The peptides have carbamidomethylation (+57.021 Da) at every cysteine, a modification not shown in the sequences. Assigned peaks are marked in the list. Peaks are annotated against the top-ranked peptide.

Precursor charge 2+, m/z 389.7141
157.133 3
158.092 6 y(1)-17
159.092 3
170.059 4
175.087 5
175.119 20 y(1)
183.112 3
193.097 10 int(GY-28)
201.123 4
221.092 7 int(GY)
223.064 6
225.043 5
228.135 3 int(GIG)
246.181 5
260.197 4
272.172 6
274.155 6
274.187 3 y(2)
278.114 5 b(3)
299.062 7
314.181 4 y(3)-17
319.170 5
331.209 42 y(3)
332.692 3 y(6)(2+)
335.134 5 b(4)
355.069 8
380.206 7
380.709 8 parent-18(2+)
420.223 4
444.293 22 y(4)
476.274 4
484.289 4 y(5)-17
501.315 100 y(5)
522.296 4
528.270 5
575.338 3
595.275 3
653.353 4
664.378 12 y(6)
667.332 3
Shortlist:
* GGYGIGVR - 0.99
Modified residues: none
Elemental formula: C34H55N11O10
Theoretical neutral mass: 777.4133 Da
Explained intensity: 70%
Bonds covered: 6 of 7
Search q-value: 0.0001
From protein: Outer membrane protein assembly factor BamA (omp, O67326)
Protein positions: 735-742
Taxon: Aquifex aeolicus
Precursor neutral mass: 777.414 Da

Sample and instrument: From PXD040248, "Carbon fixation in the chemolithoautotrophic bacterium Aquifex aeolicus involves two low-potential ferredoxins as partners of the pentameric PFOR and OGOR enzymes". Sample organism: Aquifex aeolicus. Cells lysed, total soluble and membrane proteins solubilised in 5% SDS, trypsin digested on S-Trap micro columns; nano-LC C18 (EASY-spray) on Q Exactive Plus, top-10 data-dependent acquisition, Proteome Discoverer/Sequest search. The protease here was trypsin. Fragmentation method: HCD.